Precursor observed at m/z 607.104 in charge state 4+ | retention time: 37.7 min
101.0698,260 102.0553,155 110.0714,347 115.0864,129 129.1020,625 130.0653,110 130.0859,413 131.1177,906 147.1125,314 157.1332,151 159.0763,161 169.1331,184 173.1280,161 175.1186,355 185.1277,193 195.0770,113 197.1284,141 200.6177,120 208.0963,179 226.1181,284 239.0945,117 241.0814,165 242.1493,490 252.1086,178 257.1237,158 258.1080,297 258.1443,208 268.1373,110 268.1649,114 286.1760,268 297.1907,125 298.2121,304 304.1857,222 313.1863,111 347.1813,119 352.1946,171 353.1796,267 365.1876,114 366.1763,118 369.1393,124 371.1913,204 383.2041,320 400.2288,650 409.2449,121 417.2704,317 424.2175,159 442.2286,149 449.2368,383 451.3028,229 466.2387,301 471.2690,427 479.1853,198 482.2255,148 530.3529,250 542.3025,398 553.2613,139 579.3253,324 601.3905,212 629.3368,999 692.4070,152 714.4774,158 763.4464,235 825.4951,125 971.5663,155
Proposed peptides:
  TLHNIIAILDPKAPVTVSAAPQR	0.90
Modifications: none | Molecular formula: C109H185N31O31 | Intensity explained: 39% | Cleavages seen: 10 of 22 | Source protein: MvaT DNA-binding domain-containing protein (PA2667, Q9I0H1) | Protein positions: 50-72 | Observed mass: 2424.387 Da
Assigned peaks:
101.0698,260[immonium Q] 102.0553,155[unknown] 110.0714,347[immonium H] 115.0864,129[unknown] 129.1020,625[unknown] 130.0653,110[unknown] 130.0859,413[unknown] 131.1177,906[unknown] 147.1125,314[unknown] 157.1332,151[unknown] 159.0763,161[unknown] 169.1331,184[unknown] 173.1280,161[unknown] 175.1186,355[y1] 185.1277,193[unknown] 195.0770,113[unknown] 197.1284,141[b2-H2O] 200.6177,120[y3++] 208.0963,179[unknown] 226.1181,284[unknown] 239.0945,117[unknown] 241.0814,165[unknown] 242.1493,490[unknown] 252.1086,178[unknown] 257.1237,158[unknown] 258.1080,297[unknown] 258.1443,208[VSA internal] 268.1373,110[unknown] 268.1649,114[APV internal] 286.1760,268[unknown] 297.1907,125[PKA internal] 298.2121,304[IIA internal] 304.1857,222[unknown] 313.1863,111[unknown] 347.1813,119[unknown] 352.1946,171[b3] 353.1796,267[unknown] 365.1876,114[unknown] 366.1763,118[unknown] 369.1393,124[unknown] 371.1913,204[unknown] 383.2041,320[y3-NH3] 400.2288,650[y3] 409.2449,121[unknown] 417.2704,317[unknown] 424.2175,159[unknown] 442.2286,149[unknown] 449.2368,383[unknown] 451.3028,229[unknown] 466.2387,301[b4] 471.2690,427[y4] 479.1853,198[unknown] 482.2255,148[unknown] 530.3529,250[unknown] 542.3025,398[y5] 553.2613,139[unknown] 579.3253,324[b5] 601.3905,212[unknown] 629.3368,999[y6] 692.4070,152[b6] 714.4774,158[unknown] 763.4464,235[b7] 825.4951,125[unknown] 971.5663,155[y19-H2O++]

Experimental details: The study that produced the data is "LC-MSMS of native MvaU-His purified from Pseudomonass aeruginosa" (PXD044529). The sample is from Pseudomonas aeruginosa PAO1. Phosphorylation sites of chromosomally His-tagged MvaU were determined in Pseudomonas aeruginosa MPAO1 overexpressing components of the KKP prophage module. The question is how the kinases PfkA and PfkB and the phosphatase PfpC change MvaU phosphorylation. Cleaved with trypsin. Instrument for these spectra: Q Exactive.